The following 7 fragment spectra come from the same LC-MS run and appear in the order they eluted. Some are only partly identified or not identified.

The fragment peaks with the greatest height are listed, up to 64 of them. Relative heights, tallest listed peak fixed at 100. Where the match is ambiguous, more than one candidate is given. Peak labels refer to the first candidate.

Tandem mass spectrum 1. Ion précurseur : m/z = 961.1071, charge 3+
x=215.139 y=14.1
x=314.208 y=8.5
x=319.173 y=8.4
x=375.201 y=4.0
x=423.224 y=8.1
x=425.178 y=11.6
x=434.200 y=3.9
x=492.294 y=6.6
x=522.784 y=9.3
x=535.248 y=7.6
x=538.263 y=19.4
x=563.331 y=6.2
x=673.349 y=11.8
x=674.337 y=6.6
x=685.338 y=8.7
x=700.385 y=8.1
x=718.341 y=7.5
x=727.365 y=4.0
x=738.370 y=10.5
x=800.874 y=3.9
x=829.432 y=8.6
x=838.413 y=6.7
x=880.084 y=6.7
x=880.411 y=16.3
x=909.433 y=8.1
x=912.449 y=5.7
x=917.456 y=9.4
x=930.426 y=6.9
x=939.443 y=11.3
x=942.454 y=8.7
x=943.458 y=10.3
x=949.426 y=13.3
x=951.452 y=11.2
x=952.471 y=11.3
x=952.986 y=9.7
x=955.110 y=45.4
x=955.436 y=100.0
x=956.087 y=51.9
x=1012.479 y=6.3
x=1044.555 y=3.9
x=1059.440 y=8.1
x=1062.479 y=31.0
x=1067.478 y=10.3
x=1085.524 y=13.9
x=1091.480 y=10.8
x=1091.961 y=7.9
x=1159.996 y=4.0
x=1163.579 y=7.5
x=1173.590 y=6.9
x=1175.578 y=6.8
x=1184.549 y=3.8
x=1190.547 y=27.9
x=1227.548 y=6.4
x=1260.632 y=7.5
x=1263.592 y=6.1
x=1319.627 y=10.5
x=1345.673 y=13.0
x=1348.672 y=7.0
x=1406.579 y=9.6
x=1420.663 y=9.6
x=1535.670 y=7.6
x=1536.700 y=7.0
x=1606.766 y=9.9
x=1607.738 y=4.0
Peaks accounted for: 492.294 is y4, 563.331 is y5 +A, 700.385 is y6 +H, 829.432 is y7 +E, 1044.555 is y9 +SK, 522.784 is y9^2, 1173.590 is y10 +E, 1260.632 is y11 +S, 674.337 is y12^2 +S, 738.370 is y13^2 +Q, 838.413 is y15^2 +AE, 1319.627 is y24^2, 1059.440 is b10, 1406.579 is b13 +FAE, 1091.480 is b20^2, 1159.996 is b21^2 +H, 1067.478 is y19-H2O^2, 955.110 is precursor-H2O^3, 955.436 is precursor-NH3^3
Call: QDRDSGAEAEFAEQSSESKEHAGLFR, probability 0.90
Monoisotopic mass: 2880.2911 Da
Neutral mass: 2880.299 Da

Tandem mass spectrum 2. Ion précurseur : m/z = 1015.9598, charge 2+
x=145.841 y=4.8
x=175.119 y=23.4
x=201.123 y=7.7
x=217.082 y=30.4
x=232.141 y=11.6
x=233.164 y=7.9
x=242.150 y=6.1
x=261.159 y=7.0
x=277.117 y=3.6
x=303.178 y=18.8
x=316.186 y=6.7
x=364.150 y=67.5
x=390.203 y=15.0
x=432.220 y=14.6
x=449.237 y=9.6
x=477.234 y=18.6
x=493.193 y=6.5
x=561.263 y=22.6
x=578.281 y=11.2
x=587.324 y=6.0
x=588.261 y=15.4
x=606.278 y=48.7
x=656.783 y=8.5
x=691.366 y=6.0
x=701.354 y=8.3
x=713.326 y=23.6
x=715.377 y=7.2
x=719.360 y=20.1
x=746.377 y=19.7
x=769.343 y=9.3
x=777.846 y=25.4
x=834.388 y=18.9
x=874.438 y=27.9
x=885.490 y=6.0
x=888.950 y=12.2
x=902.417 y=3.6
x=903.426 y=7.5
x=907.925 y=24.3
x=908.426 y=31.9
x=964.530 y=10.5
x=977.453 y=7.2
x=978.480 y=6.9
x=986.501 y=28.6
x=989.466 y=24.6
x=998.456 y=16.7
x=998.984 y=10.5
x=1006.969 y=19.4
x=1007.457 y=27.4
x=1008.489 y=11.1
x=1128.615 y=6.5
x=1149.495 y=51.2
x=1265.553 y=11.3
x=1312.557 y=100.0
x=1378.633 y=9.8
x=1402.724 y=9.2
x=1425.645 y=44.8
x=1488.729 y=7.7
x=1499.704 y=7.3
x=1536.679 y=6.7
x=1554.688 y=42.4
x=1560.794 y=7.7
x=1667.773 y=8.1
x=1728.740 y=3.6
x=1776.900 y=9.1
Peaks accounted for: 175.119 is y1 +R, 232.141 is y2 +G, 303.178 is y3 +A, 432.220 is y4 +E, 561.263 is y5 +E, 746.377 is y7 +GK, 874.438 is y8 +Q, 989.466 is y9 +D, 1149.495 is y10 +C[+57.0215], 1312.557 is y11 +Y, 656.783 is y11^2, 1425.645 is y12 +I, 713.326 is y12^2, 1554.688 is y13 +E, 777.846 is y13^2, 1667.773 is y14 +I, 834.388 is y14^2, 907.925 is y15^2 +F, 217.082 is b2 +SE, 364.150 is b3 +F, 477.234 is b4 +I, 606.278 is b5 +E, 719.360 is b6 +I, 1728.740 is b14, 1536.679 is y13-H2O, 588.261 is b5-H2O, 701.354 is b6-H2O, 449.237 is a4, 578.281 is a5, 691.366 is a6, 233.164 is internal FI-CO, 261.159 is internal FI, 277.117 is internal EF, 390.203 is internal EFI, 908.426 is y15^2 isotope
Call: SEFIEIYC[+57.0215]DQGKEEAGR, probability 0.99
Monoisotopic mass: 2029.9051 Da
Neutral mass: 2029.905 Da

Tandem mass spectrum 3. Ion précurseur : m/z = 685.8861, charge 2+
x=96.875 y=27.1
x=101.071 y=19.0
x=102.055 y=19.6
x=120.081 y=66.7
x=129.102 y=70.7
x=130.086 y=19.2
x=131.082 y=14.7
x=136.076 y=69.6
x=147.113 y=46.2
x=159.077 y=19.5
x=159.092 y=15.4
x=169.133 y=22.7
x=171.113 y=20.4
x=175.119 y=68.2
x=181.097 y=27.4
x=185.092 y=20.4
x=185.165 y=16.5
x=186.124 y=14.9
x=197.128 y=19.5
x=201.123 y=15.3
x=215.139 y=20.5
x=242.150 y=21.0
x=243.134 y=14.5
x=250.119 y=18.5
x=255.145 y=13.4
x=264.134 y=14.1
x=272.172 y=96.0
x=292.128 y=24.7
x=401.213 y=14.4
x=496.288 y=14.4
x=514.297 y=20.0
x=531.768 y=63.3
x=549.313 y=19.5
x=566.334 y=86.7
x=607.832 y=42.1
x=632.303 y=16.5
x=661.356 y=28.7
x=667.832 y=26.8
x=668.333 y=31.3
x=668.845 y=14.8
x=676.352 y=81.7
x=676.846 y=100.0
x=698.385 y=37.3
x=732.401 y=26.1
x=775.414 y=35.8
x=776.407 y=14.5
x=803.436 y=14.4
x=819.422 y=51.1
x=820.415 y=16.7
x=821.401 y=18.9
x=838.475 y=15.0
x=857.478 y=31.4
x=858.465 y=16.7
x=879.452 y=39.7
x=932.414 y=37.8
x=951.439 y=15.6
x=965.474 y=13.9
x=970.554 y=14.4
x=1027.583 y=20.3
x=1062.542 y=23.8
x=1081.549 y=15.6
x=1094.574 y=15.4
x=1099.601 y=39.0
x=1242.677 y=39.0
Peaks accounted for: 175.119 is y1 +R, 272.172 is y2 +P, 1027.583 is y9, 1242.677 is y12 +GSA, 186.124 is b2 +KG, 401.213 is b5 +SAG, 514.297 is b6 +I, 857.478 is b9 +TEL, 970.554 is b10 +L, 1099.601 is b11 +E, 255.145 is b3-H2O, 496.288 is b6-H2O, 102.055 is immonium E
Call: KGSAGITELLEPR, probability 0.99
Monoisotopic mass: 1369.7565 Da
Neutral mass: 1369.758 Da

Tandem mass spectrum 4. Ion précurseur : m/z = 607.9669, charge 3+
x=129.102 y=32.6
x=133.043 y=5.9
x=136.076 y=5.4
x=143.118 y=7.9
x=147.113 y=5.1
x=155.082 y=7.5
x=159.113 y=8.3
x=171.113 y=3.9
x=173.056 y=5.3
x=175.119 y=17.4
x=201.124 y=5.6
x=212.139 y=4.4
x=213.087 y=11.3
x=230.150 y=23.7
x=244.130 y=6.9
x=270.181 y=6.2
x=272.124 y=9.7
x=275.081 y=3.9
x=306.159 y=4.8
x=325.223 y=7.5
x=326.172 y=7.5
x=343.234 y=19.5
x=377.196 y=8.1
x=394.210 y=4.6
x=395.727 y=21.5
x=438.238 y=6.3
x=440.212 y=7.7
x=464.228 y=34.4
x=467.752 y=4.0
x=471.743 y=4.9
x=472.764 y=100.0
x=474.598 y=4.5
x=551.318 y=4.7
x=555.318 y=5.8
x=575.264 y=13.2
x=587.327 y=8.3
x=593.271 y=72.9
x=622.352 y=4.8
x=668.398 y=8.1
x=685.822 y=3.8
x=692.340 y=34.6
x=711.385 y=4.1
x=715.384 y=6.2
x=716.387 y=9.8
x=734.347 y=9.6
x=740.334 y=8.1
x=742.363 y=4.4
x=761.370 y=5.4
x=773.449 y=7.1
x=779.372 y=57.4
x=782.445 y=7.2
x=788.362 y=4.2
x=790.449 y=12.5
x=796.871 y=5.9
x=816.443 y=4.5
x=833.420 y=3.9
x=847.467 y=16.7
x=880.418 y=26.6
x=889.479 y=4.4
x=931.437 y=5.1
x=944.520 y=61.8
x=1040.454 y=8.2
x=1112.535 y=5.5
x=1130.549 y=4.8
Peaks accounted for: 175.119 is y1 +R, 306.159 is y2 +M, 377.196 is y3 +A, 464.228 is y4 +S, 593.271 is y5 +E, 692.340 is y6 +V, 779.372 is y7 +S, 880.418 is y8 +T, 1040.454 is y9 +C[+57.0215], 740.334 is y13^2, 796.871 is y14^2 +L, 230.150 is b2 +TK, 343.234 is b3 +L, 555.318 is b5 +PD, 668.398 is b6 +L, 782.445 is b7 +N, 471.743 is b8^2 +C[+57.0215], 1130.549 is b10 +TS, 575.264 is y5-H2O, 761.370 is y7-H2O, 788.362 is y14-NH3^2, 212.139 is b2-H2O, 325.223 is b3-H2O, 1112.535 is b10-H2O, 213.087 is internal PD, 275.081 is internal NC[+57.0215], 326.172 is internal LPD, 440.212 is internal PDLN, 133.043 is immonium C(cam)
Call: TKLPDLNC[+57.0215]TSVESAMR, probability 0.99
Monoisotopic mass: 1820.8761 Da
Neutral mass: 1820.879 Da
Likely co-fragmented peptide: DGVPGPAAIGFSK [z=2] - 147.113 is y1, 173.056 is b2, 272.124 is b3, 438.238 is y4, 551.318 is y5, 622.352 is y6, 790.449 is y8, 847.467 is y9, 944.520 is y10

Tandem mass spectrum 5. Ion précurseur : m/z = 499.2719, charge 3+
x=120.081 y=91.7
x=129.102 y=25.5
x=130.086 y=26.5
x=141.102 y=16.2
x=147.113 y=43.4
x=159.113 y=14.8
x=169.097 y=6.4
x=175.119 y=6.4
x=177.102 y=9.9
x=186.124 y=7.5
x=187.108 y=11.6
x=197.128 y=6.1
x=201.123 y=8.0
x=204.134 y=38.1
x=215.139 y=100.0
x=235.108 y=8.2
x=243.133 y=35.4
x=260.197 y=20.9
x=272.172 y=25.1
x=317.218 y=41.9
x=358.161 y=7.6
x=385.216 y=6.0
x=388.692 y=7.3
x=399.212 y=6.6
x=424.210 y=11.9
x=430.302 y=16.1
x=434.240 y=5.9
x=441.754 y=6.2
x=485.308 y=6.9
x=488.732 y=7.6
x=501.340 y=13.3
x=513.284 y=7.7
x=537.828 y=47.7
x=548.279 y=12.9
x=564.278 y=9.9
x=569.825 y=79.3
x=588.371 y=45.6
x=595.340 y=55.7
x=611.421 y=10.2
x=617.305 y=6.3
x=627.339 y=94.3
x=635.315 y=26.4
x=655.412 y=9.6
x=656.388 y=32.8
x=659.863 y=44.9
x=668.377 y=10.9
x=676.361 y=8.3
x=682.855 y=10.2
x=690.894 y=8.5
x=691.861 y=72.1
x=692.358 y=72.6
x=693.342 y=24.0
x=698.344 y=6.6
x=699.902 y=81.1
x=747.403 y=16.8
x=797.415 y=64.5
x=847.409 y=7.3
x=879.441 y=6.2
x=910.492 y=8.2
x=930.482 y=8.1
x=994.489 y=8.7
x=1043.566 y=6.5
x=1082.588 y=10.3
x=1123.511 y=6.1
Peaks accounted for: 147.113 is y1 +K, 260.197 is y2 +I, 204.134 is y3^2 +F, 513.284 is y8^2, 569.825 is y9^2 +I, 691.861 is y11^2 +ED, 243.133 is b2 +LE, 358.161 is b3 +D, 627.339 is b5 +IR, 129.102 is y1-H2O, 130.086 is y1-NH3, 537.828 is y9-CH4SO^2, 659.863 is y11-CH4SO^2, 682.855 is y11-H2O^2, 215.139 is a2, 385.216 is internal DIR, 120.081 is immonium F, 692.358 is y11^2 isotope
Call: LEDIRFPM[+15.9949]AFIK, probability 0.99
Monoisotopic mass: 1494.7905 Da
Neutral mass: 1494.794 Da

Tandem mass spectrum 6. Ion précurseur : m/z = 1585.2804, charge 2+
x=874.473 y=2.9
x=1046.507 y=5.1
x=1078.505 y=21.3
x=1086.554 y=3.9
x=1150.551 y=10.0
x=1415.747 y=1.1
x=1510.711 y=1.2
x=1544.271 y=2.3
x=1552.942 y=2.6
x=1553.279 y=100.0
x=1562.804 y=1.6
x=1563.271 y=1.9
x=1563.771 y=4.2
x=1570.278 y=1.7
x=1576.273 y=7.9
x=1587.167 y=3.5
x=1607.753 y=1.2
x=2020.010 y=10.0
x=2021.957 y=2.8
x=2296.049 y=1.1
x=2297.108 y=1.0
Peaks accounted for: 874.473 is y8, 1150.551 is y10 +M[+15.9949]E, 1607.753 is y15, 1078.505 is y20^2, 1415.747 is b15, 1562.804 is b16 +F, 2020.010 is b21, 2296.049 is b23 +M[+15.9949]E, 1086.554 is y10-CH4SO, 1046.507 is y20-CH4SO^2, 1553.279 is precursor-CH4SO^2, 1576.273 is precursor-H2O^2
Call: SVITTVVGAADSASRFPSASDM[+15.9949]ESVQGSIQR, probability 0.60
Neutral mass: 3168.546 Da

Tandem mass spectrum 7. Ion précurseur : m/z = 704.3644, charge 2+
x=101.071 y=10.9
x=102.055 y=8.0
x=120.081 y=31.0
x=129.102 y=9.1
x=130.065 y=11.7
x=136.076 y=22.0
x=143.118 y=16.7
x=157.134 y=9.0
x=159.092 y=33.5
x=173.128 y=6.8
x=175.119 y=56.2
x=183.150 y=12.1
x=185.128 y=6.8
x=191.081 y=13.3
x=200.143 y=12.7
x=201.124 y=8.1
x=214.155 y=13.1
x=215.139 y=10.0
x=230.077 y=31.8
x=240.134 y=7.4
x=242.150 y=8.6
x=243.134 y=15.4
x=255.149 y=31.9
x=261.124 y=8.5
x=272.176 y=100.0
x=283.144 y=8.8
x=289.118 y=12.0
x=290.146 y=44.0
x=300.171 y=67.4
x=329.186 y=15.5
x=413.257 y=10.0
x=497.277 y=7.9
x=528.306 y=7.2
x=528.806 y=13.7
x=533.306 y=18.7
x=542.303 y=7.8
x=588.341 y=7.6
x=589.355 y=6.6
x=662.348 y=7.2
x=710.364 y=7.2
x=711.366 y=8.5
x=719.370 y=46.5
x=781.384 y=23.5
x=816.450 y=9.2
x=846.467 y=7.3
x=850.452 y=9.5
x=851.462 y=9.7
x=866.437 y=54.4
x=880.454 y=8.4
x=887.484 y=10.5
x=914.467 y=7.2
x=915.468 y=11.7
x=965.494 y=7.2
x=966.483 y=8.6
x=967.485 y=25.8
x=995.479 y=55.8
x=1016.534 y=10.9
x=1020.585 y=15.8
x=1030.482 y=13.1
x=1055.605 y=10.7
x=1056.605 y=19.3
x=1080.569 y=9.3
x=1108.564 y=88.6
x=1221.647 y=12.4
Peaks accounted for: 175.119 is y1 +R, 533.306 is y5, 662.348 is y6 +E, 719.370 is y7 +G, 866.437 is y8 +F, 995.479 is y9 +E, 1108.564 is y10 +L, 1221.647 is y11 +L, 300.171 is b2 +WL, 413.257 is b3 +L, 542.303 is b4 +E, 272.176 is a2, 173.128 is internal LS-CO, 201.124 is internal LS, 215.139 is internal TL, 243.134 is internal LE, 102.055 is immonium E, 120.081 is immonium F, 159.092 is immonium W
Call: WLLEFGEGTLSR, probability 0.90
Monoisotopic mass: 1406.7194 Da
Neutral mass: 1406.714 Da

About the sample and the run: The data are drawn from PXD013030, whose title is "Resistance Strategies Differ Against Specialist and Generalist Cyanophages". Sample conditions: organism: Synechococcus; treatment: cyanophage infection. The peptides come from proteins digested with trypsin. Note that the data were acquired on Q Exactive with HCD fragmentation.